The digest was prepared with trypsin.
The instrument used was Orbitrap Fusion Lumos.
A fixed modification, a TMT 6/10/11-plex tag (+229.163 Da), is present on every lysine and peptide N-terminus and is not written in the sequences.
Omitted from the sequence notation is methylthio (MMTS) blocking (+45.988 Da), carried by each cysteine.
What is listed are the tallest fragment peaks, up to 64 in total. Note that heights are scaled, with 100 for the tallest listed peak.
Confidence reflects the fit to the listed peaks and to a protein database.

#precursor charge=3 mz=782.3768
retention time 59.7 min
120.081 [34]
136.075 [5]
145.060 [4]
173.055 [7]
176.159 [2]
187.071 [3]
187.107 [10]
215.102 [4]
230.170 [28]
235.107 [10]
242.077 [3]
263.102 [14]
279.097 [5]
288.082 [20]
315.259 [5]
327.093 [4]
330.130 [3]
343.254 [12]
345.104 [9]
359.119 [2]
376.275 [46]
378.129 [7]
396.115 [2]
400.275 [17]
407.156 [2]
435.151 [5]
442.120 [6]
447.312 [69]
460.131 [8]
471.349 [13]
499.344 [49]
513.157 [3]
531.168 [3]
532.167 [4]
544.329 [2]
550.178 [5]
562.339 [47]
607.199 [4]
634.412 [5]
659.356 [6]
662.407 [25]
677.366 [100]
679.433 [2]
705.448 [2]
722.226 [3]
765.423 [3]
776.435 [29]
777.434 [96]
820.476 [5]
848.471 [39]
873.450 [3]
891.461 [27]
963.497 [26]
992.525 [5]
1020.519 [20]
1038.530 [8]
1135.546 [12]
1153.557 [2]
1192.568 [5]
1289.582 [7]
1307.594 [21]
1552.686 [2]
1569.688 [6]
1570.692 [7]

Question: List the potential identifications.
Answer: LGVYDADGDGDFDVDDAK [99%]

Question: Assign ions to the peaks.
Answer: {"immonium F": 120.081, "immonium Y": 136.075, "internal DG-28": 145.060, "internal DG": 173.055, "internal DA": 187.071, "internal DV-28": 187.107, "internal DV": 215.102, "intact tag": 230.170, "internal DF-28": 235.107, "internal DF": 263.102, "internal YD": 279.097, "internal DGD": 288.082, "a1": 315.259, "internal DVD": 330.130, "b1": 343.254, "internal DGDG": 345.104, "internal DADG": 359.119, "y1": 376.275, "internal DFD": 378.129, "b2": 400.275, "internal DGDF": 435.151, "y2": 447.312, "a3": 471.349, "b3": 499.344, "y3-18": 544.329, "y3": 562.339, "a4": 634.412, "y4-18": 659.356, "b4": 662.407, "y4": 677.366, "y5": 776.435, "b5": 777.434, "a6": 820.476, "b6": 848.471, "y6-18": 873.450, "y6": 891.461, "b7": 963.497, "a8": 992.525, "b8": 1020.519, "y7": 1038.530, "b9": 1135.546, "y8": 1153.557, "b10": 1192.568, "b11-18": 1289.582, "b11": 1307.594, "b13": 1569.688, "b13 isotope": 1570.692}

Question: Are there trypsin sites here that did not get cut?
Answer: No.

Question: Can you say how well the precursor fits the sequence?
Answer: Theoretical m/z 782.3777; mass error -1.1 ppm.

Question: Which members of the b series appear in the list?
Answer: b1, b2, b3, b4, b5, b6, b7, b8, b9, b10, b11 and b13.